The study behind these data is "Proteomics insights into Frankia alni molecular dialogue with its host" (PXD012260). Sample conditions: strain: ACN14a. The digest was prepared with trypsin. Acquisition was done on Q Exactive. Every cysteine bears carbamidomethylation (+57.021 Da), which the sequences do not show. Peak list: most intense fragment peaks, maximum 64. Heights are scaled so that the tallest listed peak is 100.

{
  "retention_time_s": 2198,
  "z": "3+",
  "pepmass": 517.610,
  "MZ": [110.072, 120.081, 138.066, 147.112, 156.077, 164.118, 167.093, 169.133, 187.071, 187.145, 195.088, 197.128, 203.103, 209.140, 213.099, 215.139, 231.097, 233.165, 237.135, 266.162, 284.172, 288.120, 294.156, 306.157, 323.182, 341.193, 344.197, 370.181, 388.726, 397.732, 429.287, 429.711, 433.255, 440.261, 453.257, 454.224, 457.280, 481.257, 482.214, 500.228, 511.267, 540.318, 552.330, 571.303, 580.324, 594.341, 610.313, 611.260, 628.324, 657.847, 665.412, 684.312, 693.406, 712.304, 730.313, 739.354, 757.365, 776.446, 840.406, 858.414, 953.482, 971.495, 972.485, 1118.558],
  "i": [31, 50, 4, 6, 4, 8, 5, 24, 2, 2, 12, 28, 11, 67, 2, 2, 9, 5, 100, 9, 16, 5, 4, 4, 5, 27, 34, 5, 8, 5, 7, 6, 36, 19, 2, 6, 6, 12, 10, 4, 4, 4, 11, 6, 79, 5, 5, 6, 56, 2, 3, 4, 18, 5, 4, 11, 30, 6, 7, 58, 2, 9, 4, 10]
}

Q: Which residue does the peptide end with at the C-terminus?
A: K (lysine).

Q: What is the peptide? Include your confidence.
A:
- HVPVFITEGMVGHK	99%

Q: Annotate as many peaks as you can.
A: 110.072 [H immonium], 120.081 [F immonium], 147.112 [y1], 167.093 [internal-GH-CO], 169.133 [internal-VP-CO], 187.071 [internal-EG], 187.145 [internal-IT-CO], 195.088 [internal-GH], 197.128 [internal-VP], 203.103 [internal-TE-CO], 209.140 [a2], 215.139 [internal-IT], 231.097 [internal-TE], 237.135 [b2], 266.162 [y2-H2O], 284.172 [y2], 288.120 [internal-TEG], 294.156 [internal-VGH], 323.182 [y3-H2O], 341.193 [y3], 344.197 [internal-PVF], 370.181 [y7-H2O++], 388.726 [b7-H2O++], 397.732 [b7++], 429.711 [y8++], 433.255 [b4], 440.261 [y4], 457.280 [internal-PVFI], 552.330 [a5], 571.303 [y5], 580.324 [b5], 628.324 [y6], 657.847 [y12++], 665.412 [a6], 693.406 [b6], 739.354 [y7-H2O], 757.365 [y7], 776.446 [b7-H2O], 840.406 [y8-H2O], 858.414 [y8], 953.482 [y9-H2O], 971.495 [y9], 1118.558 [y10]

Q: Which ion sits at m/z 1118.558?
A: m/z 1118.558 is due to y10, that is, the last 10 residues (FITEGMVGHK), charge 1+.

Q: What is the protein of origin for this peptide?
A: Small ribosomal subunit protein uS19 (rpsS, Q0RRR7), residues 57 to 70.

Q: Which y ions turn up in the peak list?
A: y1, y2, y3, y4, y5, y6, y7, y8, y9, y10 and y12.